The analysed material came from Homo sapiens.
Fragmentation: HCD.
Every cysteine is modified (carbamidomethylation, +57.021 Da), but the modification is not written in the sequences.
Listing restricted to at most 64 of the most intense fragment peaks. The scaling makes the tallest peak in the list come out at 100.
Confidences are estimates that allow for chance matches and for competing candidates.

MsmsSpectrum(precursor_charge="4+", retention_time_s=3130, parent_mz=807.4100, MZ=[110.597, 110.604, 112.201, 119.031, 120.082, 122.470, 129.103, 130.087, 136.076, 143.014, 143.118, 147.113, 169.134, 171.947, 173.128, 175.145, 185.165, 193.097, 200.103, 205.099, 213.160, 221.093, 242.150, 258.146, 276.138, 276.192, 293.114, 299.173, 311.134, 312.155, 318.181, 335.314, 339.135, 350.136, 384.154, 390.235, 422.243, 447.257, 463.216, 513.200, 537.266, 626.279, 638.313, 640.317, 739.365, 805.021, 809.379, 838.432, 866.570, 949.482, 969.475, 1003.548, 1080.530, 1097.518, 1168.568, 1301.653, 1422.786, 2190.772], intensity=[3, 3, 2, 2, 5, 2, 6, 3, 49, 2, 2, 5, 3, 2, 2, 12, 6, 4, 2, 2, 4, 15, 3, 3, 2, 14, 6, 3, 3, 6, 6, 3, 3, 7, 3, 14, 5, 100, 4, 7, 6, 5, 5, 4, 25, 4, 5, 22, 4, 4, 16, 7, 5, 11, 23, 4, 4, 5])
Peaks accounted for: y1 +K = 147.113, y3 +FQ = 422.243, y4 +D = 537.266, y5 +T = 638.313, y6 +T = 739.365, y7 +V = 838.432, y8 +M = 969.475, y9 +Q = 1097.518, y10 +A = 1168.568, b12 = 1301.653, y1-H2O = 129.103, y1-NH3 = 130.087, y2-NH3 = 258.146, internal-GIQ = 299.173, internal-FGI = 318.181, imm(F) = 120.082
Peptide: (+42.01)-MKGKNCVAIAADRRFGIQAQMVTTDFQK
Certainty: highly likely
Mods: acetylation on the N-terminus; Molecular formula: C138H228N42O41S3; Precursor error: -3.1 ppm; Bond coverage: 10 of 27; Source protein: Proteasome subunit beta type-3 (PSMB3, P49720); Species: Homo sapiens; Measured neutral mass: 3225.611 Da; Stretches of unproven order: M1-D12, R13-Q18, F26-Q27